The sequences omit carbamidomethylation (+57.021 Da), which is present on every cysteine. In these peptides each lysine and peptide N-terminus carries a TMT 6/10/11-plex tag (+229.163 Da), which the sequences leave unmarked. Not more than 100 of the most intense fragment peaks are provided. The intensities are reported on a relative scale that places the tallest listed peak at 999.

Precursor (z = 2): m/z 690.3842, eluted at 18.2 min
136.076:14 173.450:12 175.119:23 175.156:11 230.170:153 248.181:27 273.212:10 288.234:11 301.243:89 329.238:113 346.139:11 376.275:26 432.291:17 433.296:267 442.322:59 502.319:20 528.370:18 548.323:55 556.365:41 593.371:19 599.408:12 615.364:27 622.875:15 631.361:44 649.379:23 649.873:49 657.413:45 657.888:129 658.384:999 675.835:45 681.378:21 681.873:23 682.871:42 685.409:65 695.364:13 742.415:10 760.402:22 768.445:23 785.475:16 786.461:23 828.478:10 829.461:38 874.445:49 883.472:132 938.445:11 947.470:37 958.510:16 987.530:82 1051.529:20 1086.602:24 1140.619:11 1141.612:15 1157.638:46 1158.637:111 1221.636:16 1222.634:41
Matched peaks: tag ion = 230.170, a1 = 301.243, b1 = 329.238, y1 = 376.275, y2 = 433.296, b2 = 442.322, a3 = 528.370, y3 = 548.323, b3 = 556.365, y4-CH4SO = 631.361, a4 = 657.413, precursor-CH4SO++ = 658.384, precursor-H2O++ = 681.378, precursor-NH3++ = 681.873, b4 = 685.409, y4 = 695.364, y5-CH4SO = 760.402, b5-CH4SO = 768.445, y6-CH4SO = 874.445, b6-CH4SO = 883.472, y6 = 938.445, b6 = 947.470, y7-CH4SO = 987.530, y7 = 1051.529
What it could be:
- VLNEM(ox)N(deam)GK | 99%
Elemental formula: C53[13C]8H104N12[15N]2O19S | Calculated mass: 1378.7532 Da | Explained intensity: 73% | Bond coverage: 7 of 7 | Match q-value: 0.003 | Measured neutral mass: 1378.754 Da | Residues the ladder does not order: none

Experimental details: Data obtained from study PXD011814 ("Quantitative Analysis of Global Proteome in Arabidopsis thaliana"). The sample material stems from Arabidopsis thaliana. Quantitative proteomics of Arabidopsis thaliana seedlings comparing the gr1 mutant with wild type. Samples were TMT 6-plex labelled, pooled and fractionated by high pH reverse-phase HPLC, so each run is one fraction of the mixed sample. Experimental condition: material: seedling. Protease used: trypsin. Instrument: Q Exactive; fragmentation: HCD.